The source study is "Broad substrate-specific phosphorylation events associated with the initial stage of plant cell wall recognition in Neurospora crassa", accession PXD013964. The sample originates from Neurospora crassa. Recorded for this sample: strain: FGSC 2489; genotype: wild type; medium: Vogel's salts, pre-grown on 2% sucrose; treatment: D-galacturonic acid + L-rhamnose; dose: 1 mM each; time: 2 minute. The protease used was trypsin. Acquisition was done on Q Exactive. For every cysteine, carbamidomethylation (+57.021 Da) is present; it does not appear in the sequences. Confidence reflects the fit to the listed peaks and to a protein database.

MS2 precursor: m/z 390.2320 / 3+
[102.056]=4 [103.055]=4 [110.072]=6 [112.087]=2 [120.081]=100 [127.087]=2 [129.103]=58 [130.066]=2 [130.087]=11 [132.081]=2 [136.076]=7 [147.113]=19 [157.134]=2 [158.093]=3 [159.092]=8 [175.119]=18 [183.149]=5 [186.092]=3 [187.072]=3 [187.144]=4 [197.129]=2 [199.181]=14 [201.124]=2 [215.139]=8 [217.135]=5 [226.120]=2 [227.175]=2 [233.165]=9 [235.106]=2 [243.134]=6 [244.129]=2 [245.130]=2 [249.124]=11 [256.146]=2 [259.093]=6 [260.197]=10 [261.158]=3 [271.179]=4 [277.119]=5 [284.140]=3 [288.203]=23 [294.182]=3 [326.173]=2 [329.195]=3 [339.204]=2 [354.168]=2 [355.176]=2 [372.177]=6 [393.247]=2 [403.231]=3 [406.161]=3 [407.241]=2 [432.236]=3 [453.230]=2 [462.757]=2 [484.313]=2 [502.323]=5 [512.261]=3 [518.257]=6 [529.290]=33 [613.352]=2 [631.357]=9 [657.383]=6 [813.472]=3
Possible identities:
* LLEGVKPWAR - 99%
Calculated mass: 1167.6764 Da
Mass error: -1.9 ppm
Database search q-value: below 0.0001
From protein: Uncharacterized protein (NCU02888, Q7SHL6)
Species: Neurospora crassa
Peak annotations: 102.056: Imm-E; 112.087: Imm-R-NH3; 158.093: y1-NH3+; 159.092: Imm-W; 175.119: y1+; 199.181: a2+; 227.175: b2+; 329.195: y5++; 355.176: int(PWA); 407.241: y7++; 432.236: y3+; 462.757: y8-H2O++; 512.261: y4-NH3+; 529.290: y4+; 657.383: y5+; 813.472: y7+